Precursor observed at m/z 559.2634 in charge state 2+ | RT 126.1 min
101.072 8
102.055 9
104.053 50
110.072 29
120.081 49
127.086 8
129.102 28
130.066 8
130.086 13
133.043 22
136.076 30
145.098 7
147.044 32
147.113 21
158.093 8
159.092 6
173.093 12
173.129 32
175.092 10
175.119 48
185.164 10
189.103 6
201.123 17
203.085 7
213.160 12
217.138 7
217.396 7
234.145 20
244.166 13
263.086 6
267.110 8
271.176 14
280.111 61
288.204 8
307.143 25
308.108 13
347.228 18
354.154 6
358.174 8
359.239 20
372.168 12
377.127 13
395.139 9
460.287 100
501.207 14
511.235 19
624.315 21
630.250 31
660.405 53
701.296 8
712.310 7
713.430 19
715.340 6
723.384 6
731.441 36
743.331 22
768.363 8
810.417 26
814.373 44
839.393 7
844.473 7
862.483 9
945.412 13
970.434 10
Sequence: C[+57.0215]FSVLGFC[+57.0215]K, probability 99%
Modified residues: carbamidomethylation on C1 and carbamidomethylation on C8
Molecular formula: C50H76N12O13S2
Explained intensity: 27%
Bond coverage: 6 of 8
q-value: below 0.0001
Precursor neutral mass: 1116.512 Da
Residues the ladder does not order: C1-F2, G6-F7
Labelled peaks:
101.072 8 ?
102.055 9 ?
104.053 50 ?
110.072 29 ?
120.081 49 immonium F
127.086 8 ?
129.102 28 y1-H2O
130.066 8 ?
130.086 13 y1-NH3
133.043 22 a1
136.076 30 ?
145.098 7 ?
147.044 32 ?
147.113 21 y1
158.093 8 ?
159.092 6 ?
173.093 12 ?
173.129 32 ?
175.092 10 ?
175.119 48 ?
185.164 10 ?
189.103 6 ?
201.123 17 ?
203.085 7 ?
213.160 12 ?
217.138 7 ?
217.396 7 ?
234.145 20 ?
244.166 13 ?
263.086 6 ?
267.110 8 ?
271.176 14 ?
280.111 61 a2
288.204 8 ?
307.143 25 y2
308.108 13 b2
347.228 18 ?
354.154 6 ?
358.174 8 ?
359.239 20 ?
372.168 12 ?
377.127 13 b3-H2O
395.139 9 b3
460.287 100 ?
501.207 14 ?
511.235 19 y4
624.315 21 y5
630.250 31 ?
660.405 53 ?
701.296 8 ?
712.310 7 ?
713.430 19 ?
715.340 6 ?
723.384 6 y6
731.441 36 ?
743.331 22 ?
768.363 8 ?
810.417 26 y7
814.373 44 ?
839.393 7 ?
844.473 7 ?
862.483 9 ?
945.412 13 ?
970.434 10 ?
Likely co-fragmented peptide: FSHEEIAMATVTALR, 3+, precursor 559.29. Ions: y1 175.119, y2 288.204, y3 359.239, b3 372.168, y4 460.287, b4 501.207, b5 630.250, y6 660.405, y7 731.441, b6 743.331, b7 814.373, y8 862.483, b8 945.412

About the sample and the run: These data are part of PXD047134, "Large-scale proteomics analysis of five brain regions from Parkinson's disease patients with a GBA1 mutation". Biological source: Homo sapiens. The digest was prepared with trypsin. Mass spectrometer: Q Exactive HF. Fragmentation method: HCD.